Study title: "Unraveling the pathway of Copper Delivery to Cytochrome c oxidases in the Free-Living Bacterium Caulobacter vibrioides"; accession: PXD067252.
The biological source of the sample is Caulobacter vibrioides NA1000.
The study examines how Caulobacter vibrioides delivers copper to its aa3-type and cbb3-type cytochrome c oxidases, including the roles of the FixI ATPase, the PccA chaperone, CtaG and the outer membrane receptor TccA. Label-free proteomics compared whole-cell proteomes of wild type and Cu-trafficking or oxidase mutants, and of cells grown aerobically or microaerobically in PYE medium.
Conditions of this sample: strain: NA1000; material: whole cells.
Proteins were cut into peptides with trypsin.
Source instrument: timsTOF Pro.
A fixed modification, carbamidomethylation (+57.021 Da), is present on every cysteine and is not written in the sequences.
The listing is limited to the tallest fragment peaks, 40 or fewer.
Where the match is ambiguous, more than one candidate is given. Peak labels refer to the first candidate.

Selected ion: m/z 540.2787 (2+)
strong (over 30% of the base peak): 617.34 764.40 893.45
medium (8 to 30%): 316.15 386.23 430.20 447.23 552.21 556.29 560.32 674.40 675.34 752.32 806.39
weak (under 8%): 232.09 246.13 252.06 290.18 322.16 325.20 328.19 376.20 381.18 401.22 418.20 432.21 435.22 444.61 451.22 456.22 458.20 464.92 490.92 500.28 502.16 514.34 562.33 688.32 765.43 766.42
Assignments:
y4	447.23
y5	560.32
y6	617.34
y7	764.40
y8	893.45
b3	316.15
y4-17	430.20
Possible sequences: {"SVEFGLNASR": 0.99}
Formula: C46H74N14O16
Mass error: +2.0 ppm
Matched intensity: 54%
Backbone bonds with an ion: 5 of 9
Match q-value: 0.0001
From protein: TonB-dependent maltose outer membrane transporter malA (malA, A0A0H3C8W8)
Location: 473-482
Protein's organism: Caulobacter vibrioides
Neutral mass: 1078.543 Da
Residues whose order the peaks leave open: S1-V2, N7-R10